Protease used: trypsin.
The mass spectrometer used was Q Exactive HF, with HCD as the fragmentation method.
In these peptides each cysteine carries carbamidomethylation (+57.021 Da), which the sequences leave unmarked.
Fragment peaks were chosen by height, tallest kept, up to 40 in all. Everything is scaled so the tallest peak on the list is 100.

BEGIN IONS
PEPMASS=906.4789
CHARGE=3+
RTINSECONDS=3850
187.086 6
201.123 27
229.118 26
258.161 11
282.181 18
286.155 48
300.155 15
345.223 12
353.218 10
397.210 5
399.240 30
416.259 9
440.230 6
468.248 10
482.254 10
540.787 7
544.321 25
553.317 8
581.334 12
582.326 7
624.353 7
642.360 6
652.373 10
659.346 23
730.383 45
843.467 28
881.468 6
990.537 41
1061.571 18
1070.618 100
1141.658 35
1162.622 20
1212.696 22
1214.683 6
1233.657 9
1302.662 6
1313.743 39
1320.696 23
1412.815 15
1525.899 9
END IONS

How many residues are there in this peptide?
29 residues long.

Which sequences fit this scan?
DLAPALATGASGATTVSATAFLADQAGIR
P(correct): 99%

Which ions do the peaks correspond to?
a2 201.123; b2 229.118; int(LAP) 282.181; b3 300.155; y3 345.223; int(LAPA) 353.218; b4 397.210; y4-17 399.240; y4 416.259; b5 468.248; y5 544.321; b6 581.334; b7 652.373; y6 659.346; y7 730.383; y8 843.467; b10 881.468; y9 990.537; y10 1061.571; y11 1162.622; y12 1233.657; y13-18 1302.662; y13 1320.696
Probably mixed in: VWLVTAAPVETATIIAR (2+), giving b2 286.155; y10 1070.618; y11 1141.658; y12 1212.696; y13 1313.743; y14 1412.815; y15 1525.899